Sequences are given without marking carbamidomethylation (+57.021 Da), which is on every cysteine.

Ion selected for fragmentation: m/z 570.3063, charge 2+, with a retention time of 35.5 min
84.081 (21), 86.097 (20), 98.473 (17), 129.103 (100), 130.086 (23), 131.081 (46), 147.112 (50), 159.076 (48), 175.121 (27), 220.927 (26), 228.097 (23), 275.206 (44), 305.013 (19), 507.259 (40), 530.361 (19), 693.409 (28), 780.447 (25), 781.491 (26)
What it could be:
* ASSNSYAAIKK	0.99
Formula: C49H82N14O17; Precursor error: -0.2 ppm; Intensity explained: 70%; Bonds covered: 5 of 10; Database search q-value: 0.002; Protein match: Trans-2-decenoyl-[acyl-carrier-protein] isomerase (fabM, Q8DR19); Position in protein: 203-213; Protein's organism: Streptococcus pneumoniae; Precursor neutral mass: 1138.598 Da; Residues the ladder does not order: A1-S2, S3-N4, S5-Y6, A7-I9
Matched peaks:
84.081: K-NH3 immonium
86.097: L/I immonium
129.103: y1-H2O
130.086: y1-NH3
131.081: a2
147.112: y1
159.076: b2
228.097: b3-H2O
275.206: y2
530.361: y5
780.447: y7

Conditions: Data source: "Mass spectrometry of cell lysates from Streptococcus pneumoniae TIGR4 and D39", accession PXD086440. The study covers Streptococcus pneumoniae TIGR4 and Streptococcus pneumoniae D39. Recorded for this sample: strain: D39; genotype: wild type; material: cell lysate; extract: size-exclusion fractions 4-5, >10 kDa, SDS-PAGE band. Digestion protease: trypsin. Measured on Q Exactive HF.